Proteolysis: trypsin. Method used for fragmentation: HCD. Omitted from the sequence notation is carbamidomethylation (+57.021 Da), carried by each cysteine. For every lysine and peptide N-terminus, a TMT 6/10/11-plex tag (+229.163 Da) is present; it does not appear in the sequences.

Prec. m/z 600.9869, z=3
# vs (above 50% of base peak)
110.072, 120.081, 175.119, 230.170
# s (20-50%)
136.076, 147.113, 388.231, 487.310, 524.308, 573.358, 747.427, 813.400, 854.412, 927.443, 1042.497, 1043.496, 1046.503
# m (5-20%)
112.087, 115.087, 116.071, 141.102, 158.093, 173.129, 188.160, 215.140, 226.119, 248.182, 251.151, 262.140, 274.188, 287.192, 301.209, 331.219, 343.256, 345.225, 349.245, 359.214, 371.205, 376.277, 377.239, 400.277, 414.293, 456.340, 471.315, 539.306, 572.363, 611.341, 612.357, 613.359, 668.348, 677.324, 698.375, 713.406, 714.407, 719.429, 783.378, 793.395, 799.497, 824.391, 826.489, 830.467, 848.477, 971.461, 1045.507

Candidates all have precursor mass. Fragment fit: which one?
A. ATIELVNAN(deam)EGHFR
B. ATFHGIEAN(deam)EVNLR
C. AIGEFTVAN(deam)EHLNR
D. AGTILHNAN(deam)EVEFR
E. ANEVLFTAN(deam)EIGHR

Option: C; peptide: AIGEFTVAN(deam)EHLNR. Matching b and y ions: 2 for A, 2 for B, 10 for C, 4 for D and 3 for E.

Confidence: 99%
Fragment matches: 110.07 (Imm-H) | 112.09 (Imm-R-NH3) | 120.08 (Imm-F) | 158.09 (y1-NH3) | 175.12 (y1) | 230.17 (whole tag) | 301.21 (b1) | 414.29 (b2) | 471.32 (b3) | 539.31 (y4) | 668.35 (y5) | 719.43 (a5) | 747.43 (b5) | 783.38 (y6) | 830.47 (b6-H2O) | 848.48 (b6) | 854.41 (y7)